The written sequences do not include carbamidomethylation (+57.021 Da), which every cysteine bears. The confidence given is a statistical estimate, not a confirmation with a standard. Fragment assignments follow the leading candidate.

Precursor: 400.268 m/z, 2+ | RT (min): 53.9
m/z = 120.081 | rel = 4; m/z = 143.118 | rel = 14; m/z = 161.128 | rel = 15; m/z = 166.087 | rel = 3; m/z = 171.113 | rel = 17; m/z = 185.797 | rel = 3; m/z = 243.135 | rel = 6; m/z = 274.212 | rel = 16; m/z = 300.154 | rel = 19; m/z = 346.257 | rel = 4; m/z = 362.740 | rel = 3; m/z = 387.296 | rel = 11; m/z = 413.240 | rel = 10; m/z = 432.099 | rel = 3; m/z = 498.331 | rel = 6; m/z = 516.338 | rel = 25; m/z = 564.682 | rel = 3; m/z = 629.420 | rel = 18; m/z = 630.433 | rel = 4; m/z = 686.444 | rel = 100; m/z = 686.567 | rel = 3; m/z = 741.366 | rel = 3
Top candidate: unassigned
Measured neutral mass: 798.521 Da

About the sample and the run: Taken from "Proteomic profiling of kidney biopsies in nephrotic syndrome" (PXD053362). The sample was obtained from Homo sapiens. Sample conditions: material: laser-microdissected kidney biopsy tissue (FFPE); clinical group: idiopathic nephrotic syndrome. The protease here was trypsin. The fragmentation method was HCD, and the measurements were made on Orbitrap Exploris 480.